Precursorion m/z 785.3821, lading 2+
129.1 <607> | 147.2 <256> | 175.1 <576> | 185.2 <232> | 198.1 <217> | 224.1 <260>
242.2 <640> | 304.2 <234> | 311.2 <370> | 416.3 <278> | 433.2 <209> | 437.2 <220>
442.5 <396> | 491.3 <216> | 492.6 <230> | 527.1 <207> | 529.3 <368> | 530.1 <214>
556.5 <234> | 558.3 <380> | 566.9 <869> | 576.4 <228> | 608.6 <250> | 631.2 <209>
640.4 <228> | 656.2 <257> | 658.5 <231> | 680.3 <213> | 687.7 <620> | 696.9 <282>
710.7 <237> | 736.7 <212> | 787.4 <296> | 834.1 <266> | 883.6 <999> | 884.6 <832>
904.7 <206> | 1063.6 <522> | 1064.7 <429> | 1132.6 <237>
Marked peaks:
* 175.1 = y1
* 416.3 = y3
* 529.3 = y4
* 658.5 = y5
* 883.6 = y7
* 442.5 = y7 2+
* 242.2 = b2
* 640.4 = y5-H2O
* 1063.6 = y9-H3PO4
* 224.1 = b2-H2O
* 311.2 = b3-H3PO4
* 736.7 = prec-H3PO4 2+
Sequences that fit:
* IKS[+79.9663]PT[+79.9663]PQEILQR 99%
Monoisotopic mass: 1568.7365 Da | Precursor error: +8.4 ppm

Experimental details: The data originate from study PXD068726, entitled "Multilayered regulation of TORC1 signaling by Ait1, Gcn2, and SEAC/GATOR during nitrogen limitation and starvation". Species: Saccharomyces cerevisiae. Proteins reduced/alkylated (TCEP, iodoacetamide), digested with LysC then trypsin, C18 desalted, phosphopeptides enriched with Ti(IV)-IMAC (flow-through kept for total protein); label-free LC-MS/MS on Orbitrap Fusion Lumos. Cleaved with trypsin. The mass spectrometer used for acquisition was Orbitrap Fusion Lumos. The fragment scans are low resolution (about ±0.5 m/z).